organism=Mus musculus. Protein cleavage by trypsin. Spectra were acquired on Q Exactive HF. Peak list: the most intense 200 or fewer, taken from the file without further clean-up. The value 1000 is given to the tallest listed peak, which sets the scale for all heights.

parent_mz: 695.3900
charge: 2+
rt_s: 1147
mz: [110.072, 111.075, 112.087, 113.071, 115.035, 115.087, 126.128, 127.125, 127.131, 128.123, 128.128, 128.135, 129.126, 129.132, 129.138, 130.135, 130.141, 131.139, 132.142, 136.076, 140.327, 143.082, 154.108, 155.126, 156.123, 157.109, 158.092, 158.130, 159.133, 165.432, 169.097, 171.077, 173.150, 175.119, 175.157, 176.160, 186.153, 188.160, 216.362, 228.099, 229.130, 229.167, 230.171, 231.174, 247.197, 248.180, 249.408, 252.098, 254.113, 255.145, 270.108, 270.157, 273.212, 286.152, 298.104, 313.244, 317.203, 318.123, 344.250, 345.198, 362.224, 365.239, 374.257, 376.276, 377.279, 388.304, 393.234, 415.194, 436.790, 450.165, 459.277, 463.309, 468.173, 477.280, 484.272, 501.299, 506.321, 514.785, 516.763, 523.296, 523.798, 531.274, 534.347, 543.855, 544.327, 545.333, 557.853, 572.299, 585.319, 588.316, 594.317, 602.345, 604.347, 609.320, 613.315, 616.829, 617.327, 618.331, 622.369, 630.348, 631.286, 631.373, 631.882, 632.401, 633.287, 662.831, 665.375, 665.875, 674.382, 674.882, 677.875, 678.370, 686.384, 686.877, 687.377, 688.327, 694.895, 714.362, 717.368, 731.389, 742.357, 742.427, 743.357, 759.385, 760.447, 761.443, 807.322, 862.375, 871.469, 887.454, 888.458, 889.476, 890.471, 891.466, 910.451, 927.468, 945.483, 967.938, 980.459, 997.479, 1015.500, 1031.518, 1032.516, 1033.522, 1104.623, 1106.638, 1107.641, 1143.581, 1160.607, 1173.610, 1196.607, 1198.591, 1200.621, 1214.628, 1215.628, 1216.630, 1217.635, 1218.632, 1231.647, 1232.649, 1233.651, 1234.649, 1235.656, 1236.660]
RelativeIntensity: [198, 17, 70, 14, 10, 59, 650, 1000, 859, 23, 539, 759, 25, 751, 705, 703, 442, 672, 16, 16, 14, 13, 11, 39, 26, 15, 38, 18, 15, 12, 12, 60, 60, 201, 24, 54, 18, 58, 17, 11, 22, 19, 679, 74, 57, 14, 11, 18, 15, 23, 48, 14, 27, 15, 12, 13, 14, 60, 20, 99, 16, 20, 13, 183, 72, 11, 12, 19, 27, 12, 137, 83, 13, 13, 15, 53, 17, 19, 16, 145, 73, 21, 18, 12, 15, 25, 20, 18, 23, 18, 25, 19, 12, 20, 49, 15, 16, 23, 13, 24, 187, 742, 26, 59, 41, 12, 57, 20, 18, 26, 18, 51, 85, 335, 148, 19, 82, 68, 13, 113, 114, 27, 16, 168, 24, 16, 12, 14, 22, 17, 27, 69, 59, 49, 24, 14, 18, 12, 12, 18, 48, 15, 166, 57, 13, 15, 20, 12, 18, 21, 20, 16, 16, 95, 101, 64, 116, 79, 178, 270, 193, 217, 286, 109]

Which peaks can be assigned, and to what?
376.276	y1
463.309	y2
534.347	y3
760.447	y5
889.476	y6
523.296	y7++
345.198	b1
501.299	b2
630.348	b3
759.385	b4
927.468	b6
742.427	y5-H2O
871.469	y6-H2O
514.785	y7-NH3++
484.272	b2-NH3
613.315	b3-NH3
742.357	b4-NH3
910.451	b6-NH3
997.479	b7-NH3
317.203	a1
602.345	a3
731.389	a4
686.384	parent-H2O++
686.877	parent-NH3++
415.194	int. REE
112.087	imm R-NH3
230.171	intact tag
126.128	tag reporter
127.125	tag reporter
127.131	tag reporter
128.123	tag reporter
128.128	tag reporter
128.135	tag reporter
129.126	tag reporter
129.132	tag reporter
129.138	tag reporter
130.135	tag reporter
130.141	tag reporter
131.139	tag reporter
132.142	tag reporter M+1
231.174	intact tag M+1
377.279	y1 M+1
523.798	y7++ M+1
687.377	parent-NH3++ M+1
743.357	b4-NH3 M+1

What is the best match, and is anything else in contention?
1) (tmt)-DREEPASK(tmt) 99%

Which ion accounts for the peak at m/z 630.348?
m/z 630.348 is identified as b3, representing the first 3 residues (DRE), charge 1+.

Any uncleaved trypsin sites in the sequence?
Missed sites: 1, after R2.

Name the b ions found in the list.
b1, b2, b3, b4 and b6.

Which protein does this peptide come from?
Lupus La protein homolog (Ssb, P32067), residues 397 to 404.